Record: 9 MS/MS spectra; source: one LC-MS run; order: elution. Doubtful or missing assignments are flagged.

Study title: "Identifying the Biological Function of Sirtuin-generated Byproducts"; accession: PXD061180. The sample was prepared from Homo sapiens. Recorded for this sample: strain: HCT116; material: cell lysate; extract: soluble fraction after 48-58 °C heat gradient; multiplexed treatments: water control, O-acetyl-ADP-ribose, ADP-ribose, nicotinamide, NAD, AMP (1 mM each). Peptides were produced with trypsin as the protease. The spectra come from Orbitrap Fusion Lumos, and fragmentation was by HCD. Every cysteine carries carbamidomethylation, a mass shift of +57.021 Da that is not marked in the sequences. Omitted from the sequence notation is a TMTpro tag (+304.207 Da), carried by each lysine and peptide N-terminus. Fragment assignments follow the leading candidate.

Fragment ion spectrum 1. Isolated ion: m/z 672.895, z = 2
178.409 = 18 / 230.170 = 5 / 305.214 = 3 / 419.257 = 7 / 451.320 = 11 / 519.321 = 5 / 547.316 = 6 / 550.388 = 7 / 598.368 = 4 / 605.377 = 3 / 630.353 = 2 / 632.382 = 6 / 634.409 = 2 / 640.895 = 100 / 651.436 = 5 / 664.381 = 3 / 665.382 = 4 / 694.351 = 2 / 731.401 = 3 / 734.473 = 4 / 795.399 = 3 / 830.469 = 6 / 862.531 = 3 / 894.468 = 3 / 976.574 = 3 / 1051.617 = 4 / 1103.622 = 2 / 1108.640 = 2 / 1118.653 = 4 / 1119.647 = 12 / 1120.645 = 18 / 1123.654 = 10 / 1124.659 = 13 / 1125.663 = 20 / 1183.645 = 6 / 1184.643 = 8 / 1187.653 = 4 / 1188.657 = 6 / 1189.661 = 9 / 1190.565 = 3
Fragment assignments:
451.320,y_1
550.388,y_2
651.436,y_3
419.257,b_1
547.316,b_3
694.351,b_4
795.399,b_5
894.468,b_6
634.409,y_3-NH3
734.473,y_4-CH4SO
862.531,y_6-CH4SO
630.353,b_4-CH4SO
731.401,b_5-CH4SO
830.469,b_6-CH4SO
519.321,a_3
640.895,parent-CH4SO(2+)
664.381,parent-NH3(2+)
305.214,tag ion
Ranked matches: {"NAGM[+15.9949]TVK": "very high"}

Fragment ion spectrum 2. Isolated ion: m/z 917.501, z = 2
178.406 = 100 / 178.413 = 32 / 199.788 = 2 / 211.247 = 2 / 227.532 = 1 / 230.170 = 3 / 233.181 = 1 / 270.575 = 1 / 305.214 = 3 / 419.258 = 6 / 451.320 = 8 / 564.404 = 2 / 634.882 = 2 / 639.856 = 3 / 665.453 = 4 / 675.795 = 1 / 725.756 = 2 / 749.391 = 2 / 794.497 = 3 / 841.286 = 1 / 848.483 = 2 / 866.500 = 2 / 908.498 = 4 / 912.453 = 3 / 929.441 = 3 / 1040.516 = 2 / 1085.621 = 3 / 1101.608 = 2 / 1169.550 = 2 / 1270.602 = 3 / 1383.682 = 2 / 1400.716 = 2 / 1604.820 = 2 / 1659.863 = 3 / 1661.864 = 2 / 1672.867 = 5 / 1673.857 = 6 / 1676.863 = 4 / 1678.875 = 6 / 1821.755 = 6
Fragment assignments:
451.320,y_1
564.404,y_2
665.453,y_3
794.497,y_4
1085.621,y_6
419.258,b_1
749.391,b_3
912.453,b_4
1040.516,b_5
1169.550,b_6
1270.602,b_7
1383.682,b_8
908.498,parent-H2O(2+)
305.214,tag ion
Ranked matches: {"NW[+15.9949]QYQETIK": "moderate"}

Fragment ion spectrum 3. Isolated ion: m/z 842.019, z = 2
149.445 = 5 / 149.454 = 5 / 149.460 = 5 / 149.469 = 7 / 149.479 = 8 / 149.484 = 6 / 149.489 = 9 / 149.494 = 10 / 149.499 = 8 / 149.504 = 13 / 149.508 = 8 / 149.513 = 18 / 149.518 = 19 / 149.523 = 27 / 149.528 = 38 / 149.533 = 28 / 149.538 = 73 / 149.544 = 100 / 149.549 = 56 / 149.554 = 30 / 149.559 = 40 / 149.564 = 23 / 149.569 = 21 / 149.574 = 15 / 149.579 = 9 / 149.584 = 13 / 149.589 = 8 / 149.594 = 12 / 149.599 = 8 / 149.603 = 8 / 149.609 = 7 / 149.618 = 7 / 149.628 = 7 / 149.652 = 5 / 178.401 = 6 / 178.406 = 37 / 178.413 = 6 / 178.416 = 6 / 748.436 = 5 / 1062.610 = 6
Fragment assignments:
1062.610,b_8
Ranked matches: {"ASNVSSLVLGK": "low"}

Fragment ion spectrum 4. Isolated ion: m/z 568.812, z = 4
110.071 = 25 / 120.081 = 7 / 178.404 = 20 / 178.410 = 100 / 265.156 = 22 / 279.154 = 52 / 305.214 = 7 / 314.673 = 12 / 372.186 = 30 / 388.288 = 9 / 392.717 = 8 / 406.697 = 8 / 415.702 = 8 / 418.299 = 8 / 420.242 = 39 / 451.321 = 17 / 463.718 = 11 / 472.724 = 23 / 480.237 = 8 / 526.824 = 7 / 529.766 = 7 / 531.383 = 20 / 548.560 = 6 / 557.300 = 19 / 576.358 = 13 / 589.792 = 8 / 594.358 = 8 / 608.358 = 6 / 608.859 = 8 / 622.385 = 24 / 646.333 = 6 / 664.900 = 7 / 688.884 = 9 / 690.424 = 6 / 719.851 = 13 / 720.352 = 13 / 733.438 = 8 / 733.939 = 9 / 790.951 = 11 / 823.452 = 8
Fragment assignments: no ion series assigned
Ranked matches: unidentified

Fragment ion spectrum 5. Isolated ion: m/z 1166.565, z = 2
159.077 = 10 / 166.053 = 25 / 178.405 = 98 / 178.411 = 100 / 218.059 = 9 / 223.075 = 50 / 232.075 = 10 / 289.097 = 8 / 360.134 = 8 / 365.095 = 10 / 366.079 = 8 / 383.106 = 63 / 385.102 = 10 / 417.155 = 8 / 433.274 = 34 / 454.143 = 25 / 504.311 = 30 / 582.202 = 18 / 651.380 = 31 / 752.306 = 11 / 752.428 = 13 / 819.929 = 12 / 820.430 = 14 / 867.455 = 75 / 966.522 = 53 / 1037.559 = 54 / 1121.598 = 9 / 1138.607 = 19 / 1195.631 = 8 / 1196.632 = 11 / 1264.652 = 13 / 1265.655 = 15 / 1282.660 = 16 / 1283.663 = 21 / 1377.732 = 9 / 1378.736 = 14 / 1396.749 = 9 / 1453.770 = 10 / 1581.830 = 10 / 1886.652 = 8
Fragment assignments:
166.053,y_1
223.075,y_2
383.106,y_3
454.143,y_4
582.202,y_6
752.306,y_8
433.274,b_1
504.311,b_2
651.380,b_3
752.428,b_4
867.455,b_5
966.522,b_6
1037.559,b_7
1138.607,b_8
1195.631,b_9
1282.660,b_10
159.077,y_2-CH4SO
365.095,y_3-H2O
1264.652,b_10-H2O
1377.732,b_11-H2O
218.059,internal CG
232.075,internal AC
289.097,internal ACG
360.134,internal GAAC
1196.632,b_9 iso1
1265.655,b_10-H2O iso1
1283.663,b_10 iso1
1378.736,b_11-H2O iso1
Ranked matches: {"QAFTDVATGSLGQGLGAACGM[+15.9949]": "very high"}

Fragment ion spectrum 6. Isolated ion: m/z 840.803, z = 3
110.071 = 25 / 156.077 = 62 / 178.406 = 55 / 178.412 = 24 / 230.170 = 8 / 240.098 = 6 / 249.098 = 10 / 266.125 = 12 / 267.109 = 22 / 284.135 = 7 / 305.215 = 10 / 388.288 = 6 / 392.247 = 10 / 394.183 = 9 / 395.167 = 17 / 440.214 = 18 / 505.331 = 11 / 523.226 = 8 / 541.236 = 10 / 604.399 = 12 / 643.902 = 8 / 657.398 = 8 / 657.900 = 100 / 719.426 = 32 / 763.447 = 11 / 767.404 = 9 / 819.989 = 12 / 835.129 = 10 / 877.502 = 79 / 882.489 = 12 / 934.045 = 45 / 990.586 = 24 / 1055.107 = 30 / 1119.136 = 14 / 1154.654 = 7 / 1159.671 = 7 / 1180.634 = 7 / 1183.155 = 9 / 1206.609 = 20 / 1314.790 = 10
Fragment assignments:
156.077,y_1
284.135,y_2
541.236,y_4
767.404,y_6
1206.609,y_10
392.247,b_1
505.331,b_2
604.399,b_3
719.426,b_4
882.489,b_5
1314.790,b_6
657.900,b_6(2+)
763.447,b_8(2+)
819.989,b_9(2+)
877.502,b_10(2+)
934.045,b_11(2+)
990.586,b_12(2+)
1055.107,b_13(2+)
1119.136,b_14(2+)
266.125,y_2-H2O
267.109,y_2-NH3
394.183,y_3-H2O
395.167,y_3-NH3
523.226,y_4-H2O
835.129,parent-NH3(3+)
440.214,internal PNLD
110.071,imm H
305.215,tag ion
Ranked matches: {"SIVDYKPNLDLLEQQH": "very high"}

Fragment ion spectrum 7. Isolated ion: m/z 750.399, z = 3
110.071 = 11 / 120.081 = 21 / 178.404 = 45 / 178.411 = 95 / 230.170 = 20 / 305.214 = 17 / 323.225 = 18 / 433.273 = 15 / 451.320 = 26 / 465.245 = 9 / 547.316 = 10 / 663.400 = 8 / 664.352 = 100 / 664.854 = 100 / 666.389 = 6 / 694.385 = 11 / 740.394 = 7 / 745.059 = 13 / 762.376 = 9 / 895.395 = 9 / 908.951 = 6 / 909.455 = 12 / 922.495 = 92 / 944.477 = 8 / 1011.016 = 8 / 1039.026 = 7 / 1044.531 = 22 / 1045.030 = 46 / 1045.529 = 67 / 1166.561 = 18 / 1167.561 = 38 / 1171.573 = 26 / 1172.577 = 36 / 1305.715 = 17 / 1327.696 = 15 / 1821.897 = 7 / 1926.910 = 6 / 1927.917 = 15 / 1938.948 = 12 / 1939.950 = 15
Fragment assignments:
451.320,y_1
762.376,y_3
1327.696,y_8
664.352,y_8(2+)
433.273,b_1
547.316,b_2
694.385,b_3
922.495,b_5
666.389,a_3
120.081,imm F
305.214,tag ion
664.854,y_8(2+) iso1
Ranked matches: {"QNFIDPLQNLCEK and a sodium ion in place of a proton (+21.982 Da), position not fixed by the fragments": "high"}

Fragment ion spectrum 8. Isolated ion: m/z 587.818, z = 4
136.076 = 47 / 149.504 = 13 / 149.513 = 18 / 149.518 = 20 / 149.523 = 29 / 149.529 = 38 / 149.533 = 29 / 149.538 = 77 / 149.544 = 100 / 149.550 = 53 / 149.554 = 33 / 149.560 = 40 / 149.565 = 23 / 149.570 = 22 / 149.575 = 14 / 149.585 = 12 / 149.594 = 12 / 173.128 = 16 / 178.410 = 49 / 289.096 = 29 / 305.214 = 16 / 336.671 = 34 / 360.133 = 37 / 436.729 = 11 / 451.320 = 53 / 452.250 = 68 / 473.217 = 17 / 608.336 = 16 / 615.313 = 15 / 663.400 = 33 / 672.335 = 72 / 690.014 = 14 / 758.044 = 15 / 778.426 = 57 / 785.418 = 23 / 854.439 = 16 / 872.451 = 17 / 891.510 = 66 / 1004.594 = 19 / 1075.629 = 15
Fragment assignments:
451.320,y_1
663.400,y_3
778.426,y_4
891.510,y_5
1004.594,y_6
1075.629,y_7
452.250,b_1
615.313,b_2
672.335,b_3
785.418,b_4
872.451,b_5
608.336,b_3-CH4SO
854.439,b_5-H2O
360.133,internal CQA
473.217,internal LCQA
136.076,imm Y
305.214,tag ion
Ranked matches: {"M[+15.9949]YGISLCQAILDET[-18.0106]K": "low", "M[+15.9949]YGISLCQAILDE[-18.0106]TK": "very low", "M[+15.9949]YGISLCQAILD[-18.0106]ETK": "very low"}
These differ only in where the modification sits.

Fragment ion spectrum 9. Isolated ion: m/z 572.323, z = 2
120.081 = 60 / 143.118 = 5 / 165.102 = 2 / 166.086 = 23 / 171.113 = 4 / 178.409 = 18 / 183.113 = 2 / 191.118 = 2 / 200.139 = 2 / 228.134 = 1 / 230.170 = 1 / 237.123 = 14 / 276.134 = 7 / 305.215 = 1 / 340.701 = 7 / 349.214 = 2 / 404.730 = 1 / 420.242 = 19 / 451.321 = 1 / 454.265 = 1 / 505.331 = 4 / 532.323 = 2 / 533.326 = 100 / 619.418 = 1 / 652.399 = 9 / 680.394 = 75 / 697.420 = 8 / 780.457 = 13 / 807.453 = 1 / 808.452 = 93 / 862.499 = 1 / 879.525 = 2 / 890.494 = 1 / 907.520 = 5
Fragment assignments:
166.086,y_1
237.123,y_2
420.242,b_1
533.326,b_2
680.394,b_3
808.452,b_4
907.520,b_5
890.494,b_5-NH3
505.331,a_2
652.399,a_3
780.457,a_4
879.525,a_5
143.118,internal VA-CO
171.113,internal VA
200.139,internal QV-CO
228.134,internal QV
276.134,internal FQ
120.081,imm F
305.215,tag ion
Ranked matches: {"DLFQVAF": "very high"}